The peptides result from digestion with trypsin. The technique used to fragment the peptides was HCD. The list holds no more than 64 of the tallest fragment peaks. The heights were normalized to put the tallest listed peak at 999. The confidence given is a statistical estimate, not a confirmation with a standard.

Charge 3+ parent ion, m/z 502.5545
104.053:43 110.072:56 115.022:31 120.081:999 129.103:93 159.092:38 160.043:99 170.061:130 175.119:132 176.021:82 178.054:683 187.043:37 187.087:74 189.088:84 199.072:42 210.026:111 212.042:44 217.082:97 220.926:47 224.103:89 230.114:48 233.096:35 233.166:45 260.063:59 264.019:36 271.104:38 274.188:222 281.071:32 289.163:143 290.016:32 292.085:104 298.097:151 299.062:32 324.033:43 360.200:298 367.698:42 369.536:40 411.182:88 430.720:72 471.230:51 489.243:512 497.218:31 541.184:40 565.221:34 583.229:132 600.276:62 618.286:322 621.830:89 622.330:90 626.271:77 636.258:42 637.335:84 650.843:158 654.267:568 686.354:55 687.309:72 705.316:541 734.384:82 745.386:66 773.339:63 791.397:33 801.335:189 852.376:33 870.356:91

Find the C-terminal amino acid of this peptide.
Arginine, written R.

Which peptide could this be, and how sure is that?
1) C(+57.02)HIGDAFSEEANR [almost certain]

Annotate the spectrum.
110.072 imm(H), 120.081 imm(F), 175.119 y1, 189.088 int. SE-CO, 199.072 int. SE-H2O, 217.082 int. SE, 289.163 y2, 298.097 b2, 360.200 y3, 411.182 b3, 471.230 y4-H2O, 489.243 y4, 565.221 b5-H2O, 583.229 b5, 600.276 y5-H2O, 618.286 y5, 626.271 a6, 636.258 b6-H2O, 654.267 b6, 687.309 y6-H2O, 705.316 y6, 773.339 a7, 801.335 b7, 870.356 b8-H2O

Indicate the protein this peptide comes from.
Lysyl oxidase homolog 3 (LOXL3, P58215), residues 727 to 739.

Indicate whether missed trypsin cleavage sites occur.
It has none.